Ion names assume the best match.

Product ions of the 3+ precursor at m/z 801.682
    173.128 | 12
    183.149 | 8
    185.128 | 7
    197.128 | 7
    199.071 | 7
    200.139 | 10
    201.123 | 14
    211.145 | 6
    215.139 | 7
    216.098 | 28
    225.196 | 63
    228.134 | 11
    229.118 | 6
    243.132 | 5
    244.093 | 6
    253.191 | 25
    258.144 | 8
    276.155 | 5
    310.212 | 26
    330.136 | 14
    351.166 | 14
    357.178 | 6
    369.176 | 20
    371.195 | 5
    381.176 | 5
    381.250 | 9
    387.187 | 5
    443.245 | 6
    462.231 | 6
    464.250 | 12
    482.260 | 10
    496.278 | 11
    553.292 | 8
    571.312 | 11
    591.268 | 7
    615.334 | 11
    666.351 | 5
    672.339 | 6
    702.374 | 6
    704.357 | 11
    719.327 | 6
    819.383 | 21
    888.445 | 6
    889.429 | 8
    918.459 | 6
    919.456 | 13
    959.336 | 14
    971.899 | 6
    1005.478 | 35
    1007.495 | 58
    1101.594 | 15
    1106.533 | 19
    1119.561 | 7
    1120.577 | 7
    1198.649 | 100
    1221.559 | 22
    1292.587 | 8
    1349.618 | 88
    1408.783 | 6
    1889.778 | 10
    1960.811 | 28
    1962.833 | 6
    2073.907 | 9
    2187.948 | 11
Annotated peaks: 276.155 [y2+]; 615.334 [y5+]; 702.374 [y6+]; 888.445 [y7+]; 1889.778 [y16+]; 1960.811 [y17+]; 2073.907 [y18+]; 2187.948 [y19+]; 216.098 [b2+]; 330.136 [b3+]; 959.336 [b8+]; 258.144 [y2-H2O+]; 387.187 [y3-H2O+]; 971.899 [y17-H2O++]; 199.071 [b2-NH3+]
Best match: TNNIAYEDVVGGEDWSPIEEK, carrying a calcium ion in place of two protons (+37.947 Da) at an undetermined site
Confidence: 40%
Alternative assignments: n/a

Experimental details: Sample source (organism): Mus musculus. Experimental condition: strain: NOD; material: pancreatic islets. Protease: trypsin. Instrument of acquisition: timsTOF. Note that fragments of known charge are reported as if singly charged.